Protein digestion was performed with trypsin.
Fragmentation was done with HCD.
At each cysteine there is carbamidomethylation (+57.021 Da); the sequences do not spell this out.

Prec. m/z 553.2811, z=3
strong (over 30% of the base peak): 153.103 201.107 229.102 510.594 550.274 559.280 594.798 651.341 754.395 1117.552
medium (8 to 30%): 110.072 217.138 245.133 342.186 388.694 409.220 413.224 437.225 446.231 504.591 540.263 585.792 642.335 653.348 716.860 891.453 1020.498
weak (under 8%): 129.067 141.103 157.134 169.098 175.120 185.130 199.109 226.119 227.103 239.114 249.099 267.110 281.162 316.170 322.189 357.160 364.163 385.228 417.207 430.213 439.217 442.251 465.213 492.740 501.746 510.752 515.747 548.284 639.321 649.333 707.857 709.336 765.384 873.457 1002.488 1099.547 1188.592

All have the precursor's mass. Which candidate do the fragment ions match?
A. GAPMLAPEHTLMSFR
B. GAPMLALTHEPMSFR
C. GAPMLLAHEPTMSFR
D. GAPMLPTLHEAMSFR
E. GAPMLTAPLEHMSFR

A, i.e. GAPMLAPEHTLMSFR.

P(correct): 0.99
Fragment matches: [(175.120, "y1"), (322.189, "y2"), (409.220, "y3"), (540.263, "y4"), (653.348, "y5"), (754.395, "y6"), (891.453, "y7"), (446.231, "y7++"), (1020.498, "y8"), (510.752, "y8++"), (1117.552, "y9"), (559.280, "y9++"), (1188.592, "y10"), (594.798, "y10++"), (651.341, "y11++"), (716.860, "y12++"), (765.384, "y13++"), (510.594, "y13+++"), (129.067, "b2"), (226.119, "b3"), (357.160, "b4"), (437.225, "y7-H2O++"), (1002.488, "y8-H2O"), (501.746, "y8-H2O++"), (1099.547, "y9-H2O"), (550.274, "y9-H2O++"), (585.792, "y10-H2O++"), (642.335, "y11-H2O++"), (707.857, "y12-H2O++"), (141.103, "int(AP-CO)"), (157.134, "int(LA-CO)"), (169.098, "int(AP)"), (185.130, "int(LA)"), (199.109, "int(PE-CO)"), (201.107, "int(PM-CO)"), (217.138, "int(ML-CO)"), (227.103, "int(PE)"), (229.102, "int(PM)"), (239.114, "int(HT)"), (245.133, "int(ML)"), (249.099, "int(EH-H2O)"), (267.110, "int(EH)"), (316.170, "int(MLA)"), (342.186, "int(PML)"), (364.163, "int(PEH)"), (413.224, "int(APML)"), (465.213, "int(PEHT)"), (639.321, "int(PMLAPE)"), (709.336, "int(PEHTLM)"), (110.072, "Imm-H")]